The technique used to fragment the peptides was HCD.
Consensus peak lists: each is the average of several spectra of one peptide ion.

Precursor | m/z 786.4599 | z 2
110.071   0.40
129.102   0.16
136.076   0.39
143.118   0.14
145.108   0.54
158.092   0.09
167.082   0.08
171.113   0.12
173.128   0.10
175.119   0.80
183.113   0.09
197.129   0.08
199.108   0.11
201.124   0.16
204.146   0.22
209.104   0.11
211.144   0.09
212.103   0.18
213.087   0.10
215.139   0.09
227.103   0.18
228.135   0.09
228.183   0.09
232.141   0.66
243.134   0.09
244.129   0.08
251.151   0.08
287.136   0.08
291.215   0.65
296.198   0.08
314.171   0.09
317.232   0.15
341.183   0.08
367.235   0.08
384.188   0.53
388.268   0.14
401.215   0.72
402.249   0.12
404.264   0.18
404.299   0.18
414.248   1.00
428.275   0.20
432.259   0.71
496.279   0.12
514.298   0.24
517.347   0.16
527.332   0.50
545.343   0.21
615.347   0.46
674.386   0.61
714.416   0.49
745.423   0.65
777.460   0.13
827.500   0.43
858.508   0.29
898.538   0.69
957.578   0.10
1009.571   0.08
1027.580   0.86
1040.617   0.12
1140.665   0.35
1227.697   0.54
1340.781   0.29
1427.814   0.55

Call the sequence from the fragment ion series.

Neutral mass 1570.905 Da (precursor m/z 786.4599, 2+).

The y ladder begins at 19.018 (water plus a proton) and is read from the C-terminus:
y1 175.119: +156.101 = R
y3 401.215: +226.096 = a mass that would fit E + P
y4 514.298: +113.083 = L/I
y5 615.347: +101.049 = T
y6 714.416: +99.069 = V
y7 827.500: +113.084 = L/I
y8 898.538: +71.038 = A
y9 1027.580: +129.042 = E
y10 1140.665: +113.085 = L/I
y11 1227.697: +87.032 = S
y12 1340.781: +113.084 = L/I
Spacing between the final y ion and MH+: 231.13 = S with the terminal +144.10

b series | from N-terminus | start H+ (1.007):
b1 232.141: +231.134 = S with the terminal +144.10
b3 432.259: +200.118 = a mass that would fit L/I + S, or T + V
b4 545.343: +113.084 = L/I
b5 674.386: +129.043 = E
b6 745.423: +71.037 = A
b7 858.508: +113.085 = L/I
b8 957.578: +99.070 = V

Partial sequence: [+144.1021]-SLSLEALVTL<gap 226.096>R. L stands for leucine or isoleucine, which have the same mass.

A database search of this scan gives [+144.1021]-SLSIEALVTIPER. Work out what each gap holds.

The gap of 226.096 is PE, calculated 226.095.
The whole peptide comes to 1570.905 Da, against 1570.905 measured.

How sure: 0.99
Peak assignments:
y1: 175.119
y3: 401.215
y4: 514.298
y5: 615.347
y6: 714.416
y7: 827.500
y8: 898.538
y9: 1027.580
y10: 1140.665
y11: 1227.697
y12: 1340.781
b1: 232.141
b3: 432.259
b4: 545.343
b5: 674.386
b6: 745.423
b7: 858.508
b8: 957.578
y1-NH3: 158.092
y2-NH3: 287.136
y3-NH3: 384.188
y9-H2O: 1009.571
b4-H2O: 527.332
b9-H2O: 1040.617
a1: 204.146
a2: 317.232
a3: 404.264
a4: 517.347
precursor-H2O^2: 777.460
internal-LS-CO: 173.128
internal-LS-H2O: 183.113
internal-TI-H2O: 197.129
internal-PE-CO: 199.108
internal-LS: 201.124
internal-IP: 211.144
internal-TI: 215.139
internal-PE: 227.103
internal-IE: 243.134
internal-IEA: 314.171
cleaved tag: 145.108